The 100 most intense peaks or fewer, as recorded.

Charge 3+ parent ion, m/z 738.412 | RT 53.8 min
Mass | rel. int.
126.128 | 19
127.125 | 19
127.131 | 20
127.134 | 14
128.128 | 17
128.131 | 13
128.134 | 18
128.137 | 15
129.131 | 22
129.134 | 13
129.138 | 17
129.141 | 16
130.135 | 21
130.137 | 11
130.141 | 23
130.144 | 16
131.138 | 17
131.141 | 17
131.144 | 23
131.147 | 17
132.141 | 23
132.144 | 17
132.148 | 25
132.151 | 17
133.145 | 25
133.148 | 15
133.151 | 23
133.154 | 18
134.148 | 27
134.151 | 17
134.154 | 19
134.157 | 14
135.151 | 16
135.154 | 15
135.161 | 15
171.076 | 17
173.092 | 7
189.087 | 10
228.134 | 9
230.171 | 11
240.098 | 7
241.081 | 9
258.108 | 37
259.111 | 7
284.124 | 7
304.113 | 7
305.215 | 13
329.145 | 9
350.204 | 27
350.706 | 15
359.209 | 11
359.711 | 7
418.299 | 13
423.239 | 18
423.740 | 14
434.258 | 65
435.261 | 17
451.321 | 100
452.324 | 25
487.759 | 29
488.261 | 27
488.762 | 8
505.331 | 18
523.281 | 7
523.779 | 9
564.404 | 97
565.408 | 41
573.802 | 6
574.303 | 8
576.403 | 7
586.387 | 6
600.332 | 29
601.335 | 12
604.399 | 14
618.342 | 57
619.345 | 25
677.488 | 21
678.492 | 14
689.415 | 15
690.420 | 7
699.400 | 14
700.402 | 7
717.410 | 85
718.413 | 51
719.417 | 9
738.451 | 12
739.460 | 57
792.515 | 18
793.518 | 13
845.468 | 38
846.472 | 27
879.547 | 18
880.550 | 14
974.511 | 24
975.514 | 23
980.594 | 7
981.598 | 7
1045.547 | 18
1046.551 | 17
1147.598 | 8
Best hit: [TMTpro]-EPSVQEATSTSDILK[TMTpro] (0.99)
Calculated monoisotopic mass: 2212.2084 Da; Intensity explained: 83%; Bonds covered: 12 of 14; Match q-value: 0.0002; Taxon: Homo sapiens; Measured neutral mass: 2212.214 Da
Fragment ions:
reporter ion 126.128
reporter ion 127.125
reporter ion 127.131
reporter ion 127.134
reporter ion 128.128
reporter ion 128.131
reporter ion 128.134
reporter ion 128.137
reporter ion 129.131
reporter ion 129.134
reporter ion 129.138
reporter ion 129.141
reporter ion 130.135
reporter ion 130.137
reporter ion 130.141
reporter ion 130.144
reporter ion 131.138
reporter ion 131.141
reporter ion 131.144
reporter ion 131.147
reporter ion 132.141
reporter ion 132.144
reporter ion 132.148
reporter ion 132.151
reporter ion 133.145
reporter ion 133.148
reporter ion 133.151
reporter ion 133.154
reporter ion 134.148
reporter ion 134.151
reporter ion 134.154
reporter ion 134.157
reporter ion 135.151
reporter ion 135.154
reporter ion 135.161
int TS-H2O 171.076
int AT 173.092
int TS 189.087
int VQ 228.134
int QE-H2O 240.098
int QE 258.108
int QE M+1 259.111
int TSD 304.113
tag ion 305.215
int QEA 329.145
b1 434.258
b1 M+1 435.261
y1 451.321
y1 M+1 452.324
y2 564.404
y2 M+1 565.408
b3-H2O 600.332
b3-H2O M+1 601.335
b3 618.342
b3 M+1 619.345
y3 677.488
y3 M+1 678.492
a4 689.415
a4 M+1 690.420
b4-H2O 699.400
b4-H2O M+1 700.402
b4 717.410
b4 M+1 718.413
b4 M+2 719.417
y4 792.515
y4 M+1 793.518
b5 845.468
b5 M+1 846.472
y5 879.547
y5 M+1 880.550
b6 974.511
b6 M+1 975.514
y6 980.594
y6 M+1 981.598
b7 1045.547
b7 M+1 1046.551

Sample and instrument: Source species: Homo sapiens. Recorded for this sample: material: cells. enzyme=trypsin. Fragmentation | HCD.